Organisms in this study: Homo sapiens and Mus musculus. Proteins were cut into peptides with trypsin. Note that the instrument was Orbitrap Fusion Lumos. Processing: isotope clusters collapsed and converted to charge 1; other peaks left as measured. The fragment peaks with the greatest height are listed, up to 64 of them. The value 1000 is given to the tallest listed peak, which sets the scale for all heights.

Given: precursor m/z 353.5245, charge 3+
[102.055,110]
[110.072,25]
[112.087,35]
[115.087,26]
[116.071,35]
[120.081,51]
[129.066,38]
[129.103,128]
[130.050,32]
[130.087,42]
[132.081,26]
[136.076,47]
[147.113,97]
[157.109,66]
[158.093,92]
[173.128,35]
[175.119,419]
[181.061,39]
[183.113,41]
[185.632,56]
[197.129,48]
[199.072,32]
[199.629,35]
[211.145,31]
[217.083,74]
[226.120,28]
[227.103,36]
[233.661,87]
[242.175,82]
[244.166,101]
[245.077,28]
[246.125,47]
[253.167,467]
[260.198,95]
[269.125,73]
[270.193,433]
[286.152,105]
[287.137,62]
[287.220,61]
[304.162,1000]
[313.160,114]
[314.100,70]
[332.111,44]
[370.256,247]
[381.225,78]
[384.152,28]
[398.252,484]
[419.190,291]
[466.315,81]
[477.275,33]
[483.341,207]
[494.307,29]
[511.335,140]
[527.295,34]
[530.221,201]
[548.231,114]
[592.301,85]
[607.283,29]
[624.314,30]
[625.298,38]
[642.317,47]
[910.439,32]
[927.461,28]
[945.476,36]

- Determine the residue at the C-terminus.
  Residue: arginine (R).

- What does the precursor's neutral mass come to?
  Multiplying (m/z − 1.00728) by 3 gives a neutral mass of 1057.552 Da.

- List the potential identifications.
  LRQLEDER
Probability: 0.99

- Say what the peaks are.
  {"E immonium": 102.055, "R-17 immonium": 112.087, "y1-18": 157.109, "y1-17": 158.093, "y1": 175.119, "b3(2+)": 199.629, "ED-28 internal": 217.083, "ED internal": 245.077, "b2-17": 253.167, "b2": 270.193, "y2-18": 286.152, "y2-17": 287.137, "y2": 304.162, "a3": 370.256, "b3-17": 381.225, "b3": 398.252, "y3": 419.190, "a4": 483.341, "b4-17": 494.307, "b4": 511.335, "RQLE internal": 527.295, "y4-18": 530.221, "y4": 548.231, "y7-18": 927.461, "y7": 945.476}

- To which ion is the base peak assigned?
  It is y2 at m/z 304.162: the last 2 residues (ER), charge 1+.

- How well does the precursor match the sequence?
  From the calculated m/z, 353.5245, an error of 0.0 ppm follows.